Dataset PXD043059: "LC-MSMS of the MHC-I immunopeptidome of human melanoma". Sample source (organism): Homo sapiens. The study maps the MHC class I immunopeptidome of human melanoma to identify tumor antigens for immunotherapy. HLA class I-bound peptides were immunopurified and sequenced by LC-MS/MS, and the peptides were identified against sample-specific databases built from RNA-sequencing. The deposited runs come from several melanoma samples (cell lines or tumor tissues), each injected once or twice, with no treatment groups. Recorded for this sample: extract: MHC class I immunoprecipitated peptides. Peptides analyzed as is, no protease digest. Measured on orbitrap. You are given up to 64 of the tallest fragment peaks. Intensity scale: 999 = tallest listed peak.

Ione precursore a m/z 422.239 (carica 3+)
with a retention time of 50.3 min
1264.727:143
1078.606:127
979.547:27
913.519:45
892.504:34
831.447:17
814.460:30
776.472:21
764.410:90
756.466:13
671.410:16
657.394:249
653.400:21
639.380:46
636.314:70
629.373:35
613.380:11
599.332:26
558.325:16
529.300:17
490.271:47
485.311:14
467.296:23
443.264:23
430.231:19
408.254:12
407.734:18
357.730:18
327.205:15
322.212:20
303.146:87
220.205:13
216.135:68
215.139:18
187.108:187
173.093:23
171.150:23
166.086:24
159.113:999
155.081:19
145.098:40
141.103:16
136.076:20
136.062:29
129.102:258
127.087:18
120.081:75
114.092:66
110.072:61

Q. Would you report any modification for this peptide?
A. No, none.

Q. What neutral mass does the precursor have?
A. The neutral mass is 1263.695 Da, from (m/z − 1.00728) × 3.

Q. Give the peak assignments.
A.
mz,ion
159.113,a2
187.108,b2
1078.606,y9
764.410,y6
303.146,y2
120.081,imm F
636.314,y5
216.135,int SK
110.072,imm H
490.271,y8^2+
892.504,y7
979.547,y8
166.086,y1
136.076,imm Y

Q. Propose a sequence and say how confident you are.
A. SVVSKKGYLHF
Confidence: near certain, 99%
Also possible: nothing close

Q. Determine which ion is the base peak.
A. The signal at m/z 159.113 is annotated a2: the first 2 residues (SV), charge 1+, minus CO.